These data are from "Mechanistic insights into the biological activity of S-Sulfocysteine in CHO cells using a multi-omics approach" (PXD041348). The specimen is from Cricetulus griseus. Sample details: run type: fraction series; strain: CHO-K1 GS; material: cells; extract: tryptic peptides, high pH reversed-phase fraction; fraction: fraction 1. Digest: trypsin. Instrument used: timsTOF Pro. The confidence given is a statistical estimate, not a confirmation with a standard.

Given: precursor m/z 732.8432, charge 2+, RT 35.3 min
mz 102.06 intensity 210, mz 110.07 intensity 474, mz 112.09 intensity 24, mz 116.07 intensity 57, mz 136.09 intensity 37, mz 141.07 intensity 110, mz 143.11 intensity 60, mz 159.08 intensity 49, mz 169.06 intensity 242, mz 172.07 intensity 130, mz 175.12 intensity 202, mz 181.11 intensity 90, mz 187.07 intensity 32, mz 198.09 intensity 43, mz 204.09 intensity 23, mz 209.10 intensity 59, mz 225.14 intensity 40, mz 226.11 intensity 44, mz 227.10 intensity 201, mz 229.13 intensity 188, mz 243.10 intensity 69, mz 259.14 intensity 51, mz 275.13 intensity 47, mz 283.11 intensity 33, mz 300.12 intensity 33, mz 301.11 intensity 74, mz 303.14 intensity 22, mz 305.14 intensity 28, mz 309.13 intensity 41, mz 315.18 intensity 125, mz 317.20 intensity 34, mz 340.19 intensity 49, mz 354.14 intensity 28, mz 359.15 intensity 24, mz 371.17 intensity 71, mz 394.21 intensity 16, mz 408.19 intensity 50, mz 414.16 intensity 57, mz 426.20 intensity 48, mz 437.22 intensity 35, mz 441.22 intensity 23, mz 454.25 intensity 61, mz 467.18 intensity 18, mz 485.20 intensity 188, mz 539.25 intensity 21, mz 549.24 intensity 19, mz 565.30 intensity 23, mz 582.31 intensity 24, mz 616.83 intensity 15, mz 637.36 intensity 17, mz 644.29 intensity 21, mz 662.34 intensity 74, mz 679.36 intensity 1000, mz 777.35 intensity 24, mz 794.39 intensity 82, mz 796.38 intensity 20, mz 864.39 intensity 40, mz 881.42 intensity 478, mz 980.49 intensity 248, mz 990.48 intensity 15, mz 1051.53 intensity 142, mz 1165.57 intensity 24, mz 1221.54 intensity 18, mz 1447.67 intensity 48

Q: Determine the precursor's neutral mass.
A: 1463.672 Da, obtained as 2 × (m/z − 1.00728).

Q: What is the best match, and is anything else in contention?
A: (+42.01)-AEGNAVSDPQHAAR
How sure: firm

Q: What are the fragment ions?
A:
110.07,Imm-H
112.09,Imm-R-NH3
172.07,int. GN
175.12,y1
181.11,int. HA-CO
209.10,int. HA
229.13,y2-NH3
243.10,b2
283.11,int. EGN-H2O
300.12,b3
301.11,int. EGN
317.20,y3
414.16,b4
437.22,y4-NH3
441.22,y8 2+
454.25,y4
467.18,b5-H2O
485.20,b5
582.31,y5
662.34,y6-NH3
679.36,y6
777.35,y7-NH3
794.39,y7
864.39,y8-NH3
881.42,y8
980.49,y9
1051.53,y10
1165.57,y11

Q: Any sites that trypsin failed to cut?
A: Zero.

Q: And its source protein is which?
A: Gigaxonin (Gan, A0A8C2LRT7), residues 2 to 15.

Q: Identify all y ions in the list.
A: y1, y3, y4, y5, y6, y7, y8, y9, y10 and y11.